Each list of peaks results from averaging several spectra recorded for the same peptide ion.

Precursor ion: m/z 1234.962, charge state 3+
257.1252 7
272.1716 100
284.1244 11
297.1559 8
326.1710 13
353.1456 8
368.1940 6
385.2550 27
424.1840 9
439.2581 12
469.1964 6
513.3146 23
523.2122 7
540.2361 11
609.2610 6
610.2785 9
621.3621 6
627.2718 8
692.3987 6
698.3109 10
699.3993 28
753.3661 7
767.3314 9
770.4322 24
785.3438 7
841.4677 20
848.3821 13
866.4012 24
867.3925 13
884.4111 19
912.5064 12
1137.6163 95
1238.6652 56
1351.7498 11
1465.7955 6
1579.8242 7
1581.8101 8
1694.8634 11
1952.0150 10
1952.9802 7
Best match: AANPDASASVPVELVTASASGLDNNITPQAAAWQIPR
Reliability: confident
Alternative assignments: -
PTMs: none
Formula: C160H256N46O55
Protein match: Potassium-transporting ATPase KdpC subunit (kdpC, P03961)
Location: 107-143
Identified fragments: y2 = 272.1716 | y3 = 385.2550 | y4 = 513.3146 | y5 = 699.3993 | y6 = 770.4322 | y7 = 841.4677 | y8 = 912.5064 | y10 = 1137.6163 | y11 = 1238.6652 | y12 = 1351.7498 | y13 = 1465.7955 | y14 = 1579.8242 | y15 = 1694.8634 | y18 = 1952.0150 | b3 = 257.1252 | b6 = 540.2361 | b7 = 627.2718 | b8 = 698.3109 | b9 = 785.3438 | b10 = 884.4111 | b6-NH3 = 523.2122 | b7-H2O = 609.2610 | b9-H2O = 767.3314 | b10-H2O = 866.4012 | b10-NH3 = 867.3925 | int(PDA) = 284.1244 | int(PQA) = 297.1559 | int(PVE) = 326.1710 | int(PQAA) = 368.1940 | int(PVEL) = 439.2581

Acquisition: Biological source: Escherichia coli. Precursor fragmentation: HCD.